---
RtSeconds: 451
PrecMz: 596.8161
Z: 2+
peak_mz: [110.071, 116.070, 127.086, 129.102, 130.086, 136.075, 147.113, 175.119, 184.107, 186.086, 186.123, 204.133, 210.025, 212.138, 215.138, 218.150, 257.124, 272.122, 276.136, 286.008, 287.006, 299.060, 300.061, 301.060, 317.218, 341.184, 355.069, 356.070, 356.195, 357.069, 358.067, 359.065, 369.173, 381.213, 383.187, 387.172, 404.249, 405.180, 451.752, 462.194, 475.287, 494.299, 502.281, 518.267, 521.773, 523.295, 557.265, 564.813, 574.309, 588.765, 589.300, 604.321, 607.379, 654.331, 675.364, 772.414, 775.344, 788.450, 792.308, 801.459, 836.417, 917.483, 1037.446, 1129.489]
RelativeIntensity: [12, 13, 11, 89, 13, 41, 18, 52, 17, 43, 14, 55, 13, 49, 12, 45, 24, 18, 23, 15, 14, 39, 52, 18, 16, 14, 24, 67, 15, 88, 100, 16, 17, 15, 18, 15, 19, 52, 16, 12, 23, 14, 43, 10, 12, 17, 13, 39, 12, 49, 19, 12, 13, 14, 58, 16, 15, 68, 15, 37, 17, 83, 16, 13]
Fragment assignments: 147.11 y1 +K; 204.13 y2 +G; 317.22 y3 +L; 404.25 y4 +S; 475.29 y5 +A; 675.36 y7 +AE; 788.45 y8 +I; 917.48 y9 +E; 523.30 y10++ +K; 276.14 b2 +M[Oxidation]K; 405.18 b3 +E; 518.27 b4 +I; 589.30 b5 +A; 129.10 y1-H2O; 130.09 y1-NH3; 186.12 y2-H2O; 212.14 b2-CH4SO; 387.17 b3-H2O; 564.81 precursor-CH4SO++; 272.12 internal AEA
Peptide: M[Oxidation]KEIAEASLGK (99%)
Elemental formula: C50H89N13O18S | Monoisotopic mass: 1191.6169 Da | Error: +0.6 ppm | Matched intensity: 38% | Bonds covered: 10 of 10 | From protein: Luminal-binding protein 2 (bip2, Q8T869) | Protein positions: 155-165 | Taxon: Dictyostelium discoideum | Neutral mass: 1191.618 Da | Order not shown by the fragments: none

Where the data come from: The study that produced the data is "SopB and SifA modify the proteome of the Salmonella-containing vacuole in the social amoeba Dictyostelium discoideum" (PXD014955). Species in the dataset: Dictyostelium discoideum and Salmonella enterica subsp. enterica serovar Typhimurium str. 14028S. Recorded for this sample: fraction: gel slice 4. Digested with trypsin. Peptides were fragmented with HCD and the spectra were recorded on Q Exactive.